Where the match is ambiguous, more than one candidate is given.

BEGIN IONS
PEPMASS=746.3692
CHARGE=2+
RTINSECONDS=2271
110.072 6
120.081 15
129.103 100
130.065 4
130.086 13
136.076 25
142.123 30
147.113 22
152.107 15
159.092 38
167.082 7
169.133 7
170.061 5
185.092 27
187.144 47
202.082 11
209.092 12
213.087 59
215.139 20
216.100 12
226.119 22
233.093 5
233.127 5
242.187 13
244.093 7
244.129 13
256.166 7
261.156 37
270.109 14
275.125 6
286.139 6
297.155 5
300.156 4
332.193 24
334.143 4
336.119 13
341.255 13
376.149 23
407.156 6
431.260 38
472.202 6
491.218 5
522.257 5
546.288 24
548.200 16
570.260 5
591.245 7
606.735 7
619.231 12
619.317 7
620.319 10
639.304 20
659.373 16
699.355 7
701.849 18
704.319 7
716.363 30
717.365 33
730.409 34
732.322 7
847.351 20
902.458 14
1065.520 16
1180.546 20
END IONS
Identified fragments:
  147.113 y1
  261.156 y2
  332.193 y3
  431.260 y4
  546.288 y5
  659.373 y6
  730.409 y7
  902.458 y8
  1065.520 y9
  1180.546 y10
  639.304 y11++
  215.139 b2
  129.103 y1-H2O
  130.086 y1-NH3
  244.129 y2-NH3
  187.144 a2
  286.139 int. DVA
  300.156 int. ALD
  376.149 int. PDY
  407.156 int. YD[Carbamidomethyl]A
  472.202 int. D[Carbamidomethyl]ALD
  548.200 int. PDYD[Carbamidomethyl]
  619.231 int. PDYD[Carbamidomethyl]A
  732.322 int. PDYD[Carbamidomethyl]AL
  136.076 Imm-Y
Assignment: LTPDYD[Carbamidomethyl]ALDVANK
Chance of being right: 0.90
Modifications: carbamidomethylation on D6 | Molecular formula: C65H102N16O24 | Monoisotopic mass: 1490.7253 Da | Precursor error: -1.0 ppm | Share of listed intensity explained: 52% | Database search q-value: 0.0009 | Neutral mass: 1490.724 Da | Order not fixed by the main ion series: L1-T2

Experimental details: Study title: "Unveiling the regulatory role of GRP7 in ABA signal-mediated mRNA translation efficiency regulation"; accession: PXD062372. The biological source of the sample is Arabidopsis thaliana. Sample conditions: material: seedlings, 3 days old; strain: Col-0; genotype: pACTIN2::FLAG-eL18y transgenic; extract: anti-FLAG immunoprecipitate; method: in-gel digest, nanoLC-MS/MS Q Exactive. Proteolysis: trypsin. Note that fragmentation was by HCD.